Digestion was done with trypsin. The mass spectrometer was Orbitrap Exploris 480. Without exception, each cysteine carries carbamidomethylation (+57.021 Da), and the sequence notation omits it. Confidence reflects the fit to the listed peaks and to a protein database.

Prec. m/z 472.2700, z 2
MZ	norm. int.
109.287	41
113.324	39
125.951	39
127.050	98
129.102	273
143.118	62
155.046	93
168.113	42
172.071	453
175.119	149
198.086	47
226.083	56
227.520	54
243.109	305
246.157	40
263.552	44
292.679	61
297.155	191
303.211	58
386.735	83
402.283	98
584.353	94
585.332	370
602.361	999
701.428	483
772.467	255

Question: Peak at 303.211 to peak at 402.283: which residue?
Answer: The separation is 99.072, consistent with valine (V) at residue mass 99.068.

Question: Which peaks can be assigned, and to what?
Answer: y1 +R at 175.119 | y2 +K at 303.211 | y3 +V at 402.283 | y5 +EA at 602.361 | y6 +V at 701.428 | y7 +A at 772.467 | y7++ at 386.735 | b2 +GN at 172.071 | b3 +A at 243.109 | y5-H2O at 584.353 | y5-NH3 at 585.332 | y5-H2O++ at 292.679 | b2-NH3 at 155.046 | b3-NH3 at 226.083

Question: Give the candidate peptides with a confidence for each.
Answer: GNAVEAVKR (0.99)

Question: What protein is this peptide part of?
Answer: Large ribosomal subunit protein mL49 (IMG2, P25642), residues 132 to 140.

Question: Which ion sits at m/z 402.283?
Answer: m/z 402.283: y3, the last 3 residues (VKR), charge 1+.

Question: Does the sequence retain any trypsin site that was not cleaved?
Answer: 1, after K8.